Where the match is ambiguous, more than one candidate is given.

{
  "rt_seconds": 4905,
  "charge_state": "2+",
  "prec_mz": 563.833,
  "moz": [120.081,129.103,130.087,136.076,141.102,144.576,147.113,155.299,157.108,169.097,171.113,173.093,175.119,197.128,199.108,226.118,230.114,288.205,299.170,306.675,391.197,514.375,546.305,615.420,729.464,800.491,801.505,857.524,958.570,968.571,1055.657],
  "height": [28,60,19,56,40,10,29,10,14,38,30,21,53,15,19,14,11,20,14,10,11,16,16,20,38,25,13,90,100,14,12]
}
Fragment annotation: a2 = 141.102, y1-H2O = 157.108, b2 = 169.097, int. PT-CO = 171.113, y1 = 175.119, int. PT = 199.108, int. TGA = 230.114, y2 = 288.205, y4 = 514.375, y5 = 615.420, y6 = 729.464, y7 = 800.491, y8 = 857.524, y9 = 958.570
Interpretation: APTGANTLLLR [99%]
Modified residues: none
Calculated mass: 1125.6506 Da
Bond coverage: 8 of 10
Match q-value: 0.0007
Species: Aspergillus fumigatus
Precursor neutral mass: 1125.651 Da
Order not fixed by the main ion series: A1-P2

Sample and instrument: The sample was taken from Aspergillus fumigatus CEA10. Sample conditions: strain: CEA10; extract: SDS buffer extract. The digestion used trypsin. The instrument used was Q Exactive HF.